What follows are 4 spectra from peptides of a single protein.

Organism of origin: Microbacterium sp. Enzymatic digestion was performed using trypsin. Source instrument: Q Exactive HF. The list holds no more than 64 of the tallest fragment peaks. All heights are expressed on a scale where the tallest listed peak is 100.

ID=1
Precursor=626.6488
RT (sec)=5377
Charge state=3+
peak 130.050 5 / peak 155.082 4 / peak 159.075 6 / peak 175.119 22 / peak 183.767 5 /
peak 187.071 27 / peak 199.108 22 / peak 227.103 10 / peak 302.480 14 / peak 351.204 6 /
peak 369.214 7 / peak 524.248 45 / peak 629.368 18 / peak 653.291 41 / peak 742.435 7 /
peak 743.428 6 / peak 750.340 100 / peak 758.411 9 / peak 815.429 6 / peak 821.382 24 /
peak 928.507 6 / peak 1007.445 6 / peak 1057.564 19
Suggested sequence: IPGLTFLEGEAPEGYER
Est. probability: 0.98
Ions assigned: PG internal 155.08; EG-CO internal 159.08; y1 175.12; EG internal 187.07; PE-CO internal 199.11; PE internal 227.10; PGLT internal 369.21; y4 524.25; b6 629.37; y5 653.29; y6 750.34; y7 821.38; y9 1007.45; b10 1057.56

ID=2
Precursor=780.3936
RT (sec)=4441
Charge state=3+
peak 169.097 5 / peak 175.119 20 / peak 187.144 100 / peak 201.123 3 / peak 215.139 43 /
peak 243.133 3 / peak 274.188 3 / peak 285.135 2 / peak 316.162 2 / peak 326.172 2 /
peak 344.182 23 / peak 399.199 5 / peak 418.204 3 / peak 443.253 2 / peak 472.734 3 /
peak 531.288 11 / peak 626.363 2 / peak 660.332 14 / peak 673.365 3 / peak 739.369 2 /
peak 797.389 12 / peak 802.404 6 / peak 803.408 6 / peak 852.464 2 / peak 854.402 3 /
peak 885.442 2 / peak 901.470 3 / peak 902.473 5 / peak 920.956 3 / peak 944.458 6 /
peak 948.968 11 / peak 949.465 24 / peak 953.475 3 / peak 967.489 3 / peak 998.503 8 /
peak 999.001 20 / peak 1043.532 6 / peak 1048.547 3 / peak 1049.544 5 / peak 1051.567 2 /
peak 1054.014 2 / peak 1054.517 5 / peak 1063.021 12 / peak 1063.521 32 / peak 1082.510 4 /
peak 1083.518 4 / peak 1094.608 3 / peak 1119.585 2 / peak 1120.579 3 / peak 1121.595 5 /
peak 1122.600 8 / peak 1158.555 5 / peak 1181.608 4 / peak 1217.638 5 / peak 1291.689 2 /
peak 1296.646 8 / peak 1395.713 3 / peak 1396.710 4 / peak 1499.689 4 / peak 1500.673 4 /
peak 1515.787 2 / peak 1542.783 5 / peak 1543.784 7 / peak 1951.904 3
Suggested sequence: TLEVGALRPEDDVFHELQDR
Est. probability: 0.99
Ions assigned: y1 175.12; a2 187.14; b2 215.14; LE internal 243.13; FH internal 285.14; b3-H2O 326.17; b3 344.18; y6²⁺ 399.20; y3 418.20; b4 443.25; y7²⁺ 472.73; y4 531.29; y5 660.33; y6 797.39; y7 944.46; y16²⁺ 948.97; y16²⁺ M+1 949.47; y17²⁺ 998.50; y17²⁺ M+1 999.00; y8 1043.53; y18-H2O²⁺ 1054.01; y18-NH3²⁺ 1054.52; y18²⁺ 1063.02; y9 1158.56; b11 1181.61; b12 1296.65; b13 1395.71; b13 M+1 1396.71; y12 1499.69; b14 1542.78; b14 M+1 1543.78
Looks chimeric with: GLLDARPEPTAPAFVENGVEVR, 3+, precursor 779.75. Ions: y2 274.19; b6 626.36; y6 673.37; y7 802.40; b8 852.46; y8 901.47; y9 1048.55; y10 1119.59; b11 1121.60

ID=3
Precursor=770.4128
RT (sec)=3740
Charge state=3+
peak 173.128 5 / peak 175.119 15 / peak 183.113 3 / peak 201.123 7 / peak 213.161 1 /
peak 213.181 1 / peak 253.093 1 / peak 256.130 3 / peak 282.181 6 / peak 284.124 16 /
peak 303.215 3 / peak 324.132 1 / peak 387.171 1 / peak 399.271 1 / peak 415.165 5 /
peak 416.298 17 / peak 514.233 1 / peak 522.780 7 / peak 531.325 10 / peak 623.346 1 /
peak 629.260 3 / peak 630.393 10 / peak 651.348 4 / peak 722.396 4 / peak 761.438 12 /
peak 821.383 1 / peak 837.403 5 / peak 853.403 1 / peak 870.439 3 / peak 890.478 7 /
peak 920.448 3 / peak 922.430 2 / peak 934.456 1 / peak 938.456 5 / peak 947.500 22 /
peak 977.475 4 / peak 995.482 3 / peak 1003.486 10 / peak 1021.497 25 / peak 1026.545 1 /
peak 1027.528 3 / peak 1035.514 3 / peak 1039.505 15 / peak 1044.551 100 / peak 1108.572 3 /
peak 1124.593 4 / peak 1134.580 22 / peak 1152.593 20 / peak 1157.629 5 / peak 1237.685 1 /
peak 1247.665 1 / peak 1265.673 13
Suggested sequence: VTVVDHADTTLLPGEMVDLKR
Est. probability: 0.99
Ions assigned: a2 173.13; y1 175.12; b2-H2O 183.11; b2 201.12; DH internal 253.09; b3-H2O 282.18; PGE internal 284.12; y2 303.22; DHA internal 324.13; y3-NH3 399.27; PGEM internal 415.17; y3 416.30; PGEMV internal 514.23; y9²⁺ 522.78; y4 531.33; PGEMVD internal 629.26; y5 630.39; b6 651.35; y6 761.44; b8 837.40; y7 890.48; b9-H2O 920.45; b9 938.46; y8 947.50; b10-H2O 1021.50; y9-H2O 1026.55; y9-NH3 1027.53; b10 1039.51; y9 1044.55; a11 1124.59; b11-H2O 1134.58; b11 1152.59; y10 1157.63; a12 1237.69; b12-H2O 1247.67; b12 1265.67

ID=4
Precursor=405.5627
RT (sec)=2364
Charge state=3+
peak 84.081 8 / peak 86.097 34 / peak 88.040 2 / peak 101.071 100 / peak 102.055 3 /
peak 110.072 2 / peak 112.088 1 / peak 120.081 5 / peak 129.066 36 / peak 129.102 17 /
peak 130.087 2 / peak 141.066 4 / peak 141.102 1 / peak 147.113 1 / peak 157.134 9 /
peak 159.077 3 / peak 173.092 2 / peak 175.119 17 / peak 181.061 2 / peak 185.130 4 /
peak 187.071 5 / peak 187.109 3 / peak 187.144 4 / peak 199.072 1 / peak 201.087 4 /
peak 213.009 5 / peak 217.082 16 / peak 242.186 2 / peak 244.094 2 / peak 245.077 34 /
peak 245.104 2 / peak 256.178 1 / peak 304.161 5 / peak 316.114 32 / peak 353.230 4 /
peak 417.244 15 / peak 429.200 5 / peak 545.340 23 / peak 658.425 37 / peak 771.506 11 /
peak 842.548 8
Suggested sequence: GADEAILKLER
Est. probability: 0.99
Ions assigned: immonium K-NH3 84.08; immonium L/I 86.10; immonium D 88.04; a2 101.07; immonium E 102.06; immonium R-NH3 112.09; b2 129.07; AI-CO internal 157.13; AD-CO internal 159.08; EA-CO internal 173.09; y1 175.12; AI internal 185.13; AD internal 187.07; EA internal 201.09; DE-CO internal 217.08; LK internal 242.19; b3 244.09; DE internal 245.08; y2 304.16; ADE internal 316.11; y3 417.24; DEAI internal 429.20; y4 545.34; y5 658.43; y6 771.51; y7 842.55

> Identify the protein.
DNA-directed RNA polymerase subunit beta' (rpoC, A0AAJ5VCT3, Microbacterium maritypicum).

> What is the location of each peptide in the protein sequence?
GADEAILKLER (211-221), TLEVGALRPEDDVFHELQDR (228-247), IPGLTFLEGEAPEGYER (627-643), VTVVDHADTTLLPGEMVDLKR (1138-1158).

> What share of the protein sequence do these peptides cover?
Coverage: 69 of 1291 residues, 5%.